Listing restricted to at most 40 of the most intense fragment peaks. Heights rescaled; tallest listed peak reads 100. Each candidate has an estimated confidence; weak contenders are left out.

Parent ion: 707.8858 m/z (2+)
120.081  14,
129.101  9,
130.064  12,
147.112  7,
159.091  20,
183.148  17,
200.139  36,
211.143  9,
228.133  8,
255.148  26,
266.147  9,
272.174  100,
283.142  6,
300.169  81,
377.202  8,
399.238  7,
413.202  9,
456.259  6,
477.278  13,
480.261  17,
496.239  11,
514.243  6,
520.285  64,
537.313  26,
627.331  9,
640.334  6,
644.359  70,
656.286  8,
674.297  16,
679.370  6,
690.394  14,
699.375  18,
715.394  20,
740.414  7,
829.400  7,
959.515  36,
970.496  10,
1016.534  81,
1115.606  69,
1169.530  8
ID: WLVGPFAPGITEK, almost certain
Chemical formula: C69H103N15O17
Bonds covered: 7 of 12
From protein: Perilipin-3 (PLIN3, O60664)
Protein positions: 416-428
Species: Homo sapiens
Observed mass: 1413.757 Da
Residues the ladder does not order: W1-L2, P5-F6, P8-I10, T11-E12
Identified fragments: 272.174 = a2, 1016.534 = y10, 300.169 = b2, 644.359 = y6, 1115.606 = y11, 959.515 = y9, 715.394 = y7, 159.091 = imm(W), 699.375 = precursor-NH3^2+, 480.261 = y9^2+, 120.081 = imm(F), 627.331 = y6-NH3, 129.101 = y1-H2O, 377.202 = y3, 147.112 = y1, 399.238 = b3, 456.259 = b4

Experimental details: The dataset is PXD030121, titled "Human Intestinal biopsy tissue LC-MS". Sample origin: Homo sapiens. Sample conditions: material: colon biopsy tissue; clinical group: severe ulcerative colitis; treatment: none (no infliximab history). The sample was digested using trypsin. The measurements used Orbitrap Exploris 480 as the mass spectrometer and HCD for fragmentation.